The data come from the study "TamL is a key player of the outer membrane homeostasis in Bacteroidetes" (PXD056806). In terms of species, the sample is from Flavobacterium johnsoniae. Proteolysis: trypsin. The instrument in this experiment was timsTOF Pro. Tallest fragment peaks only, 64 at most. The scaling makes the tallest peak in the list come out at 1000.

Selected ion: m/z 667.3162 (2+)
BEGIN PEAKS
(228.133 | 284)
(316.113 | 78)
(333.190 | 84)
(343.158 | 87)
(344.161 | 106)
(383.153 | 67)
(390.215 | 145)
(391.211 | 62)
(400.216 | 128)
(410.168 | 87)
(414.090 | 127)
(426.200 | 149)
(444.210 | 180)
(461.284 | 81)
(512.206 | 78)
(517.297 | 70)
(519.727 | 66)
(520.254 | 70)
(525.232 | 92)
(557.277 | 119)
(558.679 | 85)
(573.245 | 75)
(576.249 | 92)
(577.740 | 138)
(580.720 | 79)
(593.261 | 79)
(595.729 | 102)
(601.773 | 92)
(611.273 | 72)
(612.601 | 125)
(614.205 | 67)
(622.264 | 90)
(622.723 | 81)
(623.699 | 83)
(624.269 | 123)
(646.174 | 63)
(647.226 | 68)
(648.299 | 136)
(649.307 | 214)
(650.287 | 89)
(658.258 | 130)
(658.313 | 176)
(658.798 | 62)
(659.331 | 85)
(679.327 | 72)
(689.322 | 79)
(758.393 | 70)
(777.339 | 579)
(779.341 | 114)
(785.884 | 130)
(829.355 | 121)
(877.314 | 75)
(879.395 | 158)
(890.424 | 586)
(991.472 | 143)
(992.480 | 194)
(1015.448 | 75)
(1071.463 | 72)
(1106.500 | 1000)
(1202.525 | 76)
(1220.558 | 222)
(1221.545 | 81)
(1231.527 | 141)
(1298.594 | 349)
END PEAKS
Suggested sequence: INDTIEEEGWK 99%
Mods: none | Calculated mass: 1332.6198 Da | Precursor mass error: -1.4 ppm | Backbone bonds with an ion: 8 of 10 | Neutral mass: 1332.618 Da
Peak labels: 333.190 -> y2, 390.215 -> y3, 648.299 -> y5, 777.339 -> y6, 890.424 -> y7, 991.472 -> y8, 1106.500 -> y9, 1220.558 -> y10, 228.133 -> b2, 343.158 -> b3, 444.210 -> b4, 1202.525 -> y10-H2O, 601.773 -> y10-H2O^2, 426.200 -> b4-H2O, 658.313 -> precursor-H2O^2, 658.798 -> precursor-NH3^2, 316.113 -> int EEG